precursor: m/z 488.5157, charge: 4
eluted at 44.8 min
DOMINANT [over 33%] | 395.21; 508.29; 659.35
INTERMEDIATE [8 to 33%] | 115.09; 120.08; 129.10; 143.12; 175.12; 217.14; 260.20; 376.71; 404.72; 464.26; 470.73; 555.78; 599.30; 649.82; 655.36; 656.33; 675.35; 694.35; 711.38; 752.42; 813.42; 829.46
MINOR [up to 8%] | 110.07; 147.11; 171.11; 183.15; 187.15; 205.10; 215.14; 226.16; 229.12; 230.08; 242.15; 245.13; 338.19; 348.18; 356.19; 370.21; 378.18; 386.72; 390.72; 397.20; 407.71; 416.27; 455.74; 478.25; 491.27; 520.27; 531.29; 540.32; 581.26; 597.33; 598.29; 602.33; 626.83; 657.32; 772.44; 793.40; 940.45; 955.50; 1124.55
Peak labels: H immonium (110.07), F immonium (120.08), y1 (175.12), b2 (242.15), y2-17 (245.13), b3 (370.21), y7^2 (397.20), y8^2 (470.73), y9^2 (520.27), b5 (540.32), y10^2 (555.78), y5 (599.30), y12^2 (649.82), y8 (940.45)
Leading candidate: IQQLGITSAVFHGAEHSR
Confidence in the match: 0.99
Molecular formula: C85H135N27O26
Theoretical neutral mass: 1950.0072 Da
Intensity explained: 17%
Cleavages seen: 10 of 17
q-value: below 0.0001
Measured neutral mass: 1950.034 Da
Order not shown by the fragments: I1-Q2, L4-G5, T7-S8, H12-G13, A14-S17
Probably mixed in: LPKEENPFLGYR (3+, m/z 488.27): y2 (338.19), y3 (395.21), y4 (508.29), y5 (655.36), b6 (711.38), y6 (752.42), b8 (955.50), y9 (1124.55)

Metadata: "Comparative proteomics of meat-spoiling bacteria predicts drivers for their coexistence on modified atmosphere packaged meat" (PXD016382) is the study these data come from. Experimental condition: material: bacterial cells; medium: meat simulation medium; time: exponential growth phase. The protease here was trypsin. For these measurements the instrument was Q Exactive HF-X and fragmentation was done by HCD.